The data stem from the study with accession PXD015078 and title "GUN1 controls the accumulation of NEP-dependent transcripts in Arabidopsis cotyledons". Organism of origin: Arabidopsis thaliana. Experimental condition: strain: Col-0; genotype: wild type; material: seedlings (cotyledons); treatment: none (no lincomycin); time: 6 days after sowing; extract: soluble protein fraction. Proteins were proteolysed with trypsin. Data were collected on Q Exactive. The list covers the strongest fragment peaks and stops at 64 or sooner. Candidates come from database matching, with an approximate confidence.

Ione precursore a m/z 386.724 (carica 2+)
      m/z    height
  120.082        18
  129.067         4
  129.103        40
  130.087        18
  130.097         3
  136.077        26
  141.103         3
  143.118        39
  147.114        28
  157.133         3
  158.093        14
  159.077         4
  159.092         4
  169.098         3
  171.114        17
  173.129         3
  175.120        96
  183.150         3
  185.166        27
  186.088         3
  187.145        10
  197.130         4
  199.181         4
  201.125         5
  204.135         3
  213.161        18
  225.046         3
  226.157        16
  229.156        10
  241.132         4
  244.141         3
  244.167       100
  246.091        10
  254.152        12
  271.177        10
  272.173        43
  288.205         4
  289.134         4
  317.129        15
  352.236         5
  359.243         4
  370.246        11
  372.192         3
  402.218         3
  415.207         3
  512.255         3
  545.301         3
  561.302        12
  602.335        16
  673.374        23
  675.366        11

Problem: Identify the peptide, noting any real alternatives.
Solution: VAGGMIPK (98%)

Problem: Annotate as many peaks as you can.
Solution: 129.103 y1-H2O+ | 130.087 y1-NH3+ | 143.118 a2+ | 147.114 y1+ | 171.114 b2+ | 186.088 int AGG | 226.157 y2-H2O+ | 244.167 y2+ | 246.091 int GGM | 317.129 int AGGM | 602.335 y6+ | 673.374 y7+

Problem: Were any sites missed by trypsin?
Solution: None were missed.